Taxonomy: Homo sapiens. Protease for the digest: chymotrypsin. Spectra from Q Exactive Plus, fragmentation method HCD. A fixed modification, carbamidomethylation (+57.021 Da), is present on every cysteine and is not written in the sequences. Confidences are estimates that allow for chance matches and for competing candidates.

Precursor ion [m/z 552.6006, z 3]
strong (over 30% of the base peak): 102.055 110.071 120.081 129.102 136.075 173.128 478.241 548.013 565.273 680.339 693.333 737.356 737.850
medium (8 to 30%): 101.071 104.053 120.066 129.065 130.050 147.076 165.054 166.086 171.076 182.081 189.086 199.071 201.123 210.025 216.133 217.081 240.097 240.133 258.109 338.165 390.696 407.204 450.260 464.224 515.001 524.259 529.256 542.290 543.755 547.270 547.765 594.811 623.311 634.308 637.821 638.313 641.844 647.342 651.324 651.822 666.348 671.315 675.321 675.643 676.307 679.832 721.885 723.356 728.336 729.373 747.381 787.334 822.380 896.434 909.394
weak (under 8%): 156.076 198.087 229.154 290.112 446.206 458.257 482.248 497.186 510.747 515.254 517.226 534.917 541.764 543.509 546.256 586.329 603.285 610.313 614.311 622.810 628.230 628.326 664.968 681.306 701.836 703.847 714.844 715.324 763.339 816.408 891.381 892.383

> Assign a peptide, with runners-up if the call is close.
  SLKESTTSEQSARMT (high)

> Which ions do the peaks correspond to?
101.071 Imm-Q | 102.055 y1-H2O | 104.053 Imm-M | 120.066 y1 | 173.128 a2 | 201.123 b2 | 338.165 y6-H2O++ | 407.204 y3 | 446.206 y8-H2O++ | 458.257 b4 | 478.241 y4 | 546.256 b10++ | 547.270 y5-H2O | 565.273 y5 | 628.326 b6-H2O | 675.321 y6-H2O | 676.307 y6-NH3 | 693.333 y6 | 728.336 y13++ | 729.373 b7-H2O | 747.381 b7 | 816.408 b8-H2O | 822.380 y7 | 891.381 y8-H2O | 892.383 y8-NH3 | 909.394 y8

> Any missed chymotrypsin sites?
It contains 1, located after L2.

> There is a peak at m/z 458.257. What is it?
m/z 458.257: b4, the first 4 residues (SLKE), charge 1+.

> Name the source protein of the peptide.
ATP synthase F(1) complex subunit gamma, mitochondrial (ATP5F1C, P36542), residues 241 to 255.

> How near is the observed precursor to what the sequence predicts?
Expected m/z 552.6017; deviation -2.0 ppm.